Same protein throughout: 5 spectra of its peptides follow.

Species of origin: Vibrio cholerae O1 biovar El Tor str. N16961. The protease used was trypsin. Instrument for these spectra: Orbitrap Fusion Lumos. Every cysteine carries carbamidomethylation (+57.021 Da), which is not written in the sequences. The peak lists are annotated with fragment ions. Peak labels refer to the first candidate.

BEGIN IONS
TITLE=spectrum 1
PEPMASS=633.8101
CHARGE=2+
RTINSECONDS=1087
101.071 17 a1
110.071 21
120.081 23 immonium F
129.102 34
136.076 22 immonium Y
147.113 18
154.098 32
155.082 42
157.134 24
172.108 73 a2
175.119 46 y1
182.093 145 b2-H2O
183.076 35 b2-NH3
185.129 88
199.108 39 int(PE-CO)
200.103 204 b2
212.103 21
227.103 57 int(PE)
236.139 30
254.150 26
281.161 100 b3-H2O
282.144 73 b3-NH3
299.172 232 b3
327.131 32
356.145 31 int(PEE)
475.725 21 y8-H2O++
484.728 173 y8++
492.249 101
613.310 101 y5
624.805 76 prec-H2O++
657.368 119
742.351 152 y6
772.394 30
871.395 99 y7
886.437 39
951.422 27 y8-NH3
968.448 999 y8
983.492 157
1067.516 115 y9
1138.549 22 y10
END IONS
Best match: QAVPEEGYAFR (high)
Probably co-isolated: IAVPNDPTNLGR (2+), giving b2 185.129, y6 657.368, y7 772.394, y8 886.437, y9 983.492

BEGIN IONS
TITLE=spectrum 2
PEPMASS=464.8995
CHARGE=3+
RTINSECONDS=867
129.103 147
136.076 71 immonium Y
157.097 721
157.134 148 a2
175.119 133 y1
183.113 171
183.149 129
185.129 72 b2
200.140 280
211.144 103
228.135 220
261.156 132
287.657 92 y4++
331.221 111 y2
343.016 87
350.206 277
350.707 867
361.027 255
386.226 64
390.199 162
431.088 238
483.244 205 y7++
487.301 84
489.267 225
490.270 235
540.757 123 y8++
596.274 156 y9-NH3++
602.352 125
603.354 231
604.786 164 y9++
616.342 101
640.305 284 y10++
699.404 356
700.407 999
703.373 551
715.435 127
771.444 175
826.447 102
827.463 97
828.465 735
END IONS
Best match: LAQDYIDQDRR (high)
Probably co-isolated: VGAPLVEGGK (2+), giving b2 157.097, b3 228.135, y3 261.156, y4 390.199, y5 489.267, y6 602.352, y7 699.404, y9 827.463

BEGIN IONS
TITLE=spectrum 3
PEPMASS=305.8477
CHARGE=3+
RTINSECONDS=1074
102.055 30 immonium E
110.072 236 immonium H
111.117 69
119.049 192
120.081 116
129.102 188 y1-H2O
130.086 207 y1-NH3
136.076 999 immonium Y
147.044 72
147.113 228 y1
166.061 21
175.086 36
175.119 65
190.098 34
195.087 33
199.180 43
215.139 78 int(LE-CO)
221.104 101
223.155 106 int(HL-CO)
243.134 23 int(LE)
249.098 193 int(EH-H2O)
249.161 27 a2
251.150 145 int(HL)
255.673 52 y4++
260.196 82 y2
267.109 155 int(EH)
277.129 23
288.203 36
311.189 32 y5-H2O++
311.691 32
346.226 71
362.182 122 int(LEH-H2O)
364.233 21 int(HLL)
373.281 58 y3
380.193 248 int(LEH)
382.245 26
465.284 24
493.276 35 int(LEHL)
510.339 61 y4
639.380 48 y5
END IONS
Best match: YLEHLLK (high)

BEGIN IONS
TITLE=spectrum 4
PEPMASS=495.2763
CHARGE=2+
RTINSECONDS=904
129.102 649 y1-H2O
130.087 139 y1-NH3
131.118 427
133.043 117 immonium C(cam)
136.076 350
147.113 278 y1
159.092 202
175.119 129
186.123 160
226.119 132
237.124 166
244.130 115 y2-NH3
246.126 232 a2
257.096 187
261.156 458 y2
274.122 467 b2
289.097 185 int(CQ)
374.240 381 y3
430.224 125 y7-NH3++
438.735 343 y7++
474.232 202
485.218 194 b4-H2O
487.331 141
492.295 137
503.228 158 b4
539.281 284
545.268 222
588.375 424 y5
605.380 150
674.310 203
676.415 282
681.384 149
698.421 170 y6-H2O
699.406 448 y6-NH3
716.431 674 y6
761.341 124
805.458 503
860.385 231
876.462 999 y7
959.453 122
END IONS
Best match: ICQTILNK (high)
Probably co-isolated: GKEAIVFAR (2+), giving y1 175.119, b2 186.123, y4 492.295, y5 605.380, y6 676.415, y7 805.458

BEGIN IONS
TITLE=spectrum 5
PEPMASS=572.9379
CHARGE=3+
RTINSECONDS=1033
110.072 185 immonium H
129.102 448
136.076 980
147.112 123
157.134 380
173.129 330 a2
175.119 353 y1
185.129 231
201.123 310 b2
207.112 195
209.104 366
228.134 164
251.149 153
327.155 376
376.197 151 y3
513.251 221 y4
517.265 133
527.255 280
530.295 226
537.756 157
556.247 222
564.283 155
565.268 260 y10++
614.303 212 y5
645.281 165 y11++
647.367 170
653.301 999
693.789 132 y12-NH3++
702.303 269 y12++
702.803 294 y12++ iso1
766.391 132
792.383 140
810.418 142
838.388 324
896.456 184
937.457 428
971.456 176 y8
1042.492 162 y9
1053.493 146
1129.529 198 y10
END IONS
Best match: LSINCSADELTHSNR (high)

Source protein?
GGDEF family protein (VC_A0080, Q9KN85).

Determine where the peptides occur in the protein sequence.
QAVPEEGYAFR (244-254), ICQTILNK (272-279), LAQDYIDQDRR (280-290), LSINCSADELTHSNR (440-454), YLEHLLK (455-461).

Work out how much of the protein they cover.
A total of 52 of 607 residues (9%).